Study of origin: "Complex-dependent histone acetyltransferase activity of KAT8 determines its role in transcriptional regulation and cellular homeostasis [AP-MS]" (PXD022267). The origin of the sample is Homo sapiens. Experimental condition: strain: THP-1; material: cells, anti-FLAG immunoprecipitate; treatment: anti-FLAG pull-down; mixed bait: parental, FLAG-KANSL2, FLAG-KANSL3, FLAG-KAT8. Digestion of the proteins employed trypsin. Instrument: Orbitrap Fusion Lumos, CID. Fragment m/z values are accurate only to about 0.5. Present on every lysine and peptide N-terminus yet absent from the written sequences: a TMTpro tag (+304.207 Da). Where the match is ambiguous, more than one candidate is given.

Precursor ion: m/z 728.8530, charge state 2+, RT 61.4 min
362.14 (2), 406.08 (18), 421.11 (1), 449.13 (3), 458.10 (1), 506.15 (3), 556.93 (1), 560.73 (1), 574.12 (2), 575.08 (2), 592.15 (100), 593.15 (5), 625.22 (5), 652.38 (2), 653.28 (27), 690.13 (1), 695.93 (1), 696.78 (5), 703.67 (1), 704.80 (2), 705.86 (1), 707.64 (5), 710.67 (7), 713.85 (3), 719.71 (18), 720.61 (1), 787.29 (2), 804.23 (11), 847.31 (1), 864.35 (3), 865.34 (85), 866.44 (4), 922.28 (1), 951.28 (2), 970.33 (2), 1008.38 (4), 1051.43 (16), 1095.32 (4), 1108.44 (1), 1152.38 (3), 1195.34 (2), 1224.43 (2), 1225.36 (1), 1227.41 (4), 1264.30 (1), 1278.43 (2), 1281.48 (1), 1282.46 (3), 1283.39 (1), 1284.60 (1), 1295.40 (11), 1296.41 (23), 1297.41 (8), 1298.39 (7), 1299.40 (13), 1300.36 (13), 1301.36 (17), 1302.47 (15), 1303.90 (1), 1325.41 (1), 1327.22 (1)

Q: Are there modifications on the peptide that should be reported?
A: None to report.

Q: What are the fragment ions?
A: {"y4": 406.08, "y6 +GE": 592.15, "y8 +PD": 804.23, "y10 +GF": 1008.38, "y11 +S": 1095.32, "b1 +G": 362.14, "b2 +S": 449.13, "b3 +G": 506.15, "b4 +F": 653.28, "b6 +PD": 865.34, "b8 +GE": 1051.43, "b9 +G": 1108.44, "b10 +S": 1195.34, "b11 +S": 1282.46, "y6-H2O": 574.12, "a4": 625.22, "p-H2O^2+": 719.71, "y6 13C": 593.15, "b6 13C": 866.44, "b11 13C": 1283.39}

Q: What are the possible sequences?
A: GSGFPDGEGSSR
Reliability: 0.99